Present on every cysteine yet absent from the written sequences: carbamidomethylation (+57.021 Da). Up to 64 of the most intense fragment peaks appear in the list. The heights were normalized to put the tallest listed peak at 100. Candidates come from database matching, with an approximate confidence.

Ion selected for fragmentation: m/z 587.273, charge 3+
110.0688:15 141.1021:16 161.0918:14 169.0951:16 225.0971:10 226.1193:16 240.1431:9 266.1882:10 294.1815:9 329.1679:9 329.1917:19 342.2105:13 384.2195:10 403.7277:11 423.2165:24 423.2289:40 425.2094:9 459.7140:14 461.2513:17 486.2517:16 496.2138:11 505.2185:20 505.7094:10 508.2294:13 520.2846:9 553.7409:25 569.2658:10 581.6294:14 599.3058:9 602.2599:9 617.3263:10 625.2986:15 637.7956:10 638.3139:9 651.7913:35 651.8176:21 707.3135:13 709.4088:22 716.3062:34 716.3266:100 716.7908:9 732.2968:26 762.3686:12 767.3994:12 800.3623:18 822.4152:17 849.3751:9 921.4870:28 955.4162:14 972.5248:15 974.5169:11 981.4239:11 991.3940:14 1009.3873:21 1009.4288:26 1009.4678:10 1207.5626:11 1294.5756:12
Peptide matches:
1. HSDITAHSCPPVEPAAA (prob. 0.99)
Monoisotopic mass: 1758.7995 Da | Intensity explained: 37% | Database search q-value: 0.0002 | Species: Homo sapiens | Neutral mass: 1758.797 Da | Residues the ladder does not order: H1-S2, D3-A6, H7-S8, P14-A15
Explained peaks:
* 110.0688 = imm H
* 161.0918 = y2
* 225.0971 = b2
* 294.1815 = internal PPV
* 496.2138 = b9-H2O^2
* 505.2185 = b9^2
* 553.7409 = b10^2
* 602.2599 = b11^2
* 625.2986 = b6
* 651.7913 = b12^2
* 707.3135 = b13-H2O^2
* 716.3266 = b13^2
* 800.3623 = b15^2
* 849.3751 = b8
* 981.4239 = a9
* 991.3940 = b9-H2O
* 1009.4288 = b9

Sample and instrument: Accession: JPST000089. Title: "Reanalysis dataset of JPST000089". Organism of origin: Homo sapiens. Sample conditions: strain: TIG-120; material: dermal fibroblast cells. The protease here was trypsin. The data come from TripleTOF 5600.